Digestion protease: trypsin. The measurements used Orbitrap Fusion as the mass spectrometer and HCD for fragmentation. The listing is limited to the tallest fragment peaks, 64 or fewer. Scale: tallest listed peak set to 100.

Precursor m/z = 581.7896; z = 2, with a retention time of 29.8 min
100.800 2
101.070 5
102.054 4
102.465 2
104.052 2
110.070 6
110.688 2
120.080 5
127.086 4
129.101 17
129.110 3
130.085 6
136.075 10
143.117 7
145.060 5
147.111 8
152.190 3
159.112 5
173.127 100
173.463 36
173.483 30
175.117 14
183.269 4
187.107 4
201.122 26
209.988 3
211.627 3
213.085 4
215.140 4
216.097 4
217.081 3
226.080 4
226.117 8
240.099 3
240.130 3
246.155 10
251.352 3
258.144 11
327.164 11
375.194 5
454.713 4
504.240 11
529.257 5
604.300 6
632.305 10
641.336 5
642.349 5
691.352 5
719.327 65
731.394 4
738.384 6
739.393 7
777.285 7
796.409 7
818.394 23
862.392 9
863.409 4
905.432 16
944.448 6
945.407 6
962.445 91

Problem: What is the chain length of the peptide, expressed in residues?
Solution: Number of residues: 11.

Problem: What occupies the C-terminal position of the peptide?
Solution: Arginine (R)

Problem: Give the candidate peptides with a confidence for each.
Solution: SLGSVSQEEAR, 99%

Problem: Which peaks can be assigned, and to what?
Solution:
ion	m/z
immonium Q	101.070
immonium E	102.054
int(GS)	145.060
int(SV-CO)	159.112
a2	173.127
y1	175.117
int(SV)	187.107
b2	201.122
int(SQ)	216.097
b3-H2O	240.130
y2	246.155
b3	258.144
b4-H2O	327.164
y3	375.194
y4	504.240
y10-H2O++	529.257
y5	632.305
y6	719.327
y7	818.394
y8	905.432
y9-H2O	944.448
y9-NH3	945.407
y9	962.445

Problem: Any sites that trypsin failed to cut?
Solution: There are none.